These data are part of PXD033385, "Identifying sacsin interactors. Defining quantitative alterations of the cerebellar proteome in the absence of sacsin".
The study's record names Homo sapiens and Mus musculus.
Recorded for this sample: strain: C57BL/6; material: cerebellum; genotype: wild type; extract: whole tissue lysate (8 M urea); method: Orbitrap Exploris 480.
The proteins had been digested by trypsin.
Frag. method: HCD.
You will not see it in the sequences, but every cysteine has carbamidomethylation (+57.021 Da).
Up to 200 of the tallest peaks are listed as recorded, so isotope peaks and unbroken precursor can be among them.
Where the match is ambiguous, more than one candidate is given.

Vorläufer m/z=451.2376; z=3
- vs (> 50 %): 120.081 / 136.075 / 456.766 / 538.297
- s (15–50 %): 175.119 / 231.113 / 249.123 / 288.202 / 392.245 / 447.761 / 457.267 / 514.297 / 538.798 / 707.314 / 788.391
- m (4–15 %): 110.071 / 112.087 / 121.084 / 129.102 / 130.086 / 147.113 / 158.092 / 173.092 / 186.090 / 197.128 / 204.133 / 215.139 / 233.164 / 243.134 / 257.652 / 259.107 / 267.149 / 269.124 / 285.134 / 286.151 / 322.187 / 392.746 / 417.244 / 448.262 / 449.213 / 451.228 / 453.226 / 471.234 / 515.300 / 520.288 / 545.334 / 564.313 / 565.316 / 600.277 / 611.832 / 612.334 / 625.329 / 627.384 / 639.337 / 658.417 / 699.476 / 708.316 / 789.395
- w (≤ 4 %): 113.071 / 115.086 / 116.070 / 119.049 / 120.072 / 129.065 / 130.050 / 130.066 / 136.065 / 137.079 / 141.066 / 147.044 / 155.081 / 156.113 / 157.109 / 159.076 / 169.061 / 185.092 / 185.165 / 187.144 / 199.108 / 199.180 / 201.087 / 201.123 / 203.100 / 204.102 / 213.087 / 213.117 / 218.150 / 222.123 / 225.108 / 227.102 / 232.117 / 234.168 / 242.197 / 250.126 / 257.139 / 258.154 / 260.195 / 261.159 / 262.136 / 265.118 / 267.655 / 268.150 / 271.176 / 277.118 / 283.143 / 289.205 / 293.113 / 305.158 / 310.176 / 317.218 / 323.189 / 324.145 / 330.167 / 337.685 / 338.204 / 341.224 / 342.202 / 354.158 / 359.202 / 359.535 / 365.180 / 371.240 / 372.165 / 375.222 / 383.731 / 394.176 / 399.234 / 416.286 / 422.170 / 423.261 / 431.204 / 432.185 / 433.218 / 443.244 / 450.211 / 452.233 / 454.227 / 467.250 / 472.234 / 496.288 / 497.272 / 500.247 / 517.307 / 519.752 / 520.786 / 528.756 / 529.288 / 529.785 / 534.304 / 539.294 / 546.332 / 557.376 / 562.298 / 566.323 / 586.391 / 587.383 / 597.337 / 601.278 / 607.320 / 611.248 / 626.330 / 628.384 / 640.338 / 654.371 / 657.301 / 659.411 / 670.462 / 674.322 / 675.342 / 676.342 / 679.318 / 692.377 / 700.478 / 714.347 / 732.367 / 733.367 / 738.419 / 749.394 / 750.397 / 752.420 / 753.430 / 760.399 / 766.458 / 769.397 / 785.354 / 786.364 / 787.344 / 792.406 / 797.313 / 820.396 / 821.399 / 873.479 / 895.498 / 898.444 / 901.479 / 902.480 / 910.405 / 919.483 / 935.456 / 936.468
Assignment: EFYERLPELR 99%
PTMs: none | Bonds covered: 9 of 9 | Protein: Glycogen phosphorylase, brain form (Pygb, Q8CI94) | Protein positions: 731-740 | Neutral mass: 1350.691 Da | Residues whose order the peaks leave open: none
Fragment assignments: 538.297 (y8 2+), 120.081 (imm. F), 136.075 (imm. Y), 456.766 (y7 2+), 514.297 (y4), 288.202 (y2), 538.798 (y8 2+ 13C), 707.314 (b5-H2O), 392.245 (y6 2+), 175.119 (y1), 249.123 (a2), 457.267 (y7 2+ 13C), 447.761 (y7-H2O 2+), 611.832 (y9 2+), 257.652 (y4 2+), 449.213 (int YER), 417.244 (y3), 215.139 (int EL-CO), 286.151 (int ER), 708.316 (b5-H2O 13C), 627.384 (y5), 158.092 (y1-NH3), 515.300 (y4 13C), 121.084 (imm. F 13C), 612.334 (y9 2+ 13C), 392.746 (y6 2+ 13C), 259.107 (b2-H2O), 448.262 (y7-H2O 2+ 13C), 243.134 (int EL), 112.087 (imm. R-NH3), 496.288 (y4-H2O), 293.113 (int YE), 529.785 (y8-NH3 2+), 354.158 (b5-H2O 2+), 529.288 (y8-H2O 2+), 289.205 (y2 13C), 137.079 (imm. Y 13C), 399.234 (y3-H2O), 227.102 (int PE), 562.298 (int YERL), 265.118 (int YE-CO), 820.396 (b6-H2O), 271.176 (y2-NH3), 497.272 (y4-NH3), 766.458 (y6-NH3), 895.498 (y7-NH3), 935.456 (b7), 422.170 (b3-H2O), 359.202 (y8 3+), 277.118 (b2), 250.126 (a2 13C), 258.154 (int ER-CO), 383.731 (y6-NH3 2+), 628.384 (y5 13C), 359.535 (y8 3+ 13C), 821.399 (b6-H2O 13C), 199.108 (int PE-CO), 936.468 (b7 13C), 157.109 (y1-H2O), 431.204 (int YER-H2O)
Looks chimeric with: HFSVEGQLEFR [z=3] - 285.134 (b2), 322.187 (y2), 372.165 (b3), 451.228 (y3), 471.234 (b4), 564.313 (y4), 600.277 (b5), 657.301 (b6), 749.394 (y6), 785.354 (b7), 898.444 (b8)